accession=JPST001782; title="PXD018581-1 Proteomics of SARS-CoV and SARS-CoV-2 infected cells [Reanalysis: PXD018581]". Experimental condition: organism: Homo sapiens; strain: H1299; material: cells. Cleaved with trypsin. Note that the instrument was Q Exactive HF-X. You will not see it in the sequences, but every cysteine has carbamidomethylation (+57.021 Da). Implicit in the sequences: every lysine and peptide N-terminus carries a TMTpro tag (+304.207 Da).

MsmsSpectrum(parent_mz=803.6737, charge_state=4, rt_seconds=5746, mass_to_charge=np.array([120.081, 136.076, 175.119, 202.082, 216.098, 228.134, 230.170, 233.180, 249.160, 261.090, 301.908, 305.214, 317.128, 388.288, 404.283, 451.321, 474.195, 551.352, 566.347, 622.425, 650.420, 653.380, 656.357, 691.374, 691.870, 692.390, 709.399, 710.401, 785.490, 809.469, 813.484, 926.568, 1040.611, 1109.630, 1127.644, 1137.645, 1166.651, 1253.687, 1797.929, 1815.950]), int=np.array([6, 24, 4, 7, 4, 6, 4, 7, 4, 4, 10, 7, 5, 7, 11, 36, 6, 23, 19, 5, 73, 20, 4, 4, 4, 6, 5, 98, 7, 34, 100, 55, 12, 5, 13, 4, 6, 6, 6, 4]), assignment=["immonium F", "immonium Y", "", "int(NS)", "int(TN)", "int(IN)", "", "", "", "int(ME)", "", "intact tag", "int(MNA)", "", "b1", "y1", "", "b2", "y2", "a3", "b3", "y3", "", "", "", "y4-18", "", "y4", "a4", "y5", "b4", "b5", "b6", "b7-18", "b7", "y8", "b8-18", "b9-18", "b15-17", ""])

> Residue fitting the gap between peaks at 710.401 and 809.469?
The step is 99.068; valine (V) has residue mass 99.068 and matches it.

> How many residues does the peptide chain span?
A total of 25 residues.

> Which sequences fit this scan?
* VFVYINSGSGAVMNAMETNLVGSDK: confident

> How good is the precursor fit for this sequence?
theoretical_mz=803.6710; error=+3.3 ppm.

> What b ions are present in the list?
b1, b2, b3, b4, b5, b6 and b7.

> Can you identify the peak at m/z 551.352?
The peak at m/z 551.352 is b2: the first 2 residues (VF), charge 1+.

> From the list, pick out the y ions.
y1, y2, y3, y4, y5 and y8.